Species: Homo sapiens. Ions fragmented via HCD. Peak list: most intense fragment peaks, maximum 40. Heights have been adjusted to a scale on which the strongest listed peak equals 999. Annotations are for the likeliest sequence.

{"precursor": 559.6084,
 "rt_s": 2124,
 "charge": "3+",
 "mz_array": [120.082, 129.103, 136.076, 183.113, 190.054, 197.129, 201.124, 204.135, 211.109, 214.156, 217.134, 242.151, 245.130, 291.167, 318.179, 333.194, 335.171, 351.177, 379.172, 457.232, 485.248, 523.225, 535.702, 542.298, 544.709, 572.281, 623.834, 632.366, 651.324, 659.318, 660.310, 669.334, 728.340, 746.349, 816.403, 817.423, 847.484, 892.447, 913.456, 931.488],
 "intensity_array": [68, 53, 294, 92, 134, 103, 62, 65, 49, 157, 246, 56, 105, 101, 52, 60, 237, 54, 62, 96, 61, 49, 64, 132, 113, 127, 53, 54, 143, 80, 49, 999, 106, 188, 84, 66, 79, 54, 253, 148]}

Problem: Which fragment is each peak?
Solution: 204.135 -> y2 +GK | 291.167 -> y3 +S | 485.248 -> y5 +GH | 572.281 -> y6 +S | 669.334 -> y7 +P | 335.171 -> y7 2+ | 816.403 -> y8 +F | 913.456 -> y9 +P | 457.232 -> y9 2+ | 242.151 -> b2 +QI | 129.103 -> y1-H2O | 651.324 -> y7-H2O | 659.318 -> b6-H2O | 746.349 -> b7-H2O | 728.340 -> b14-H2O 2+ | 214.156 -> a2 | 217.134 -> internal PF-CO | 245.130 -> internal PF | 379.172 -> internal PSGH | 523.225 -> internal PSGHSG | 120.082 -> immonium F | 136.076 -> immonium Y

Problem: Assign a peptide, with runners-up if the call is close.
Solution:
1. QIYSQGSPFPSGHSGK (prob. 0.99)